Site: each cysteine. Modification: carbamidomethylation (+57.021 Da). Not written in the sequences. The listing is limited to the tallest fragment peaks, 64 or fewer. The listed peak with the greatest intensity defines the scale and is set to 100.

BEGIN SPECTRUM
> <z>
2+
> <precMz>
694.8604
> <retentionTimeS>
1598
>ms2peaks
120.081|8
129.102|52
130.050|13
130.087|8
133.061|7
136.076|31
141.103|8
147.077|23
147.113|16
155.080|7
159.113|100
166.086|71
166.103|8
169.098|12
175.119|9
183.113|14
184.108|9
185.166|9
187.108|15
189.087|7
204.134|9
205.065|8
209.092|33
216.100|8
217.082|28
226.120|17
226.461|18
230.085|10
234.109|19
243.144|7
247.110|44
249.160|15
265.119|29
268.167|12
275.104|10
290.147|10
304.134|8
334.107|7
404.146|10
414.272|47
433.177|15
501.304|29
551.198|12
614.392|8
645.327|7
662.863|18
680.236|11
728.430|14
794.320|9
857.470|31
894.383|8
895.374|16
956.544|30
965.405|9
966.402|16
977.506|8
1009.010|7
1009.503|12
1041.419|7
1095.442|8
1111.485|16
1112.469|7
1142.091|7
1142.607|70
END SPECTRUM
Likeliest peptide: VM[+15.9949]GEVENISPGLK
Conf.: 99%
Molecular formula: C59H101N15O21S; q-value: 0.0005; Observed mass: 1387.706 Da; Order not shown by the fragments: P10-L12
Peak annotations: y1 +K 147.113 | y4 +PGL 414.272 | y5 +S 501.304 | y6 +I 614.392 | y7 +N 728.430 | y8 +E 857.470 | y9 +V 956.544 | y11 +GE 1142.607 | y12^2 +M[+15.9949] 645.327 | b2 +VM[+15.9949] 247.110 | b3 +G 304.134 | b4 +E 433.177 | y1-H2O 129.102 | y1-NH3 130.087 | b2-CH4SO 183.113 | prec-CH4SO^2 662.863 | int(PGL) 268.167 | int(M[+15.9949]GE) 334.107

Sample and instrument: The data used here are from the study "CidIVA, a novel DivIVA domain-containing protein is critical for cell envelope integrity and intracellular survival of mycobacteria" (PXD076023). Experimental condition: organism: Mycobacterium smegmatis; material: cell lysate immunoprecipitate; treatment: anti-FLAG pull-down; time: 12 h growth. The enzyme used for digestion was trypsin. Tandem mass spectra were obtained on orbitrap by means of HCD fragmentation.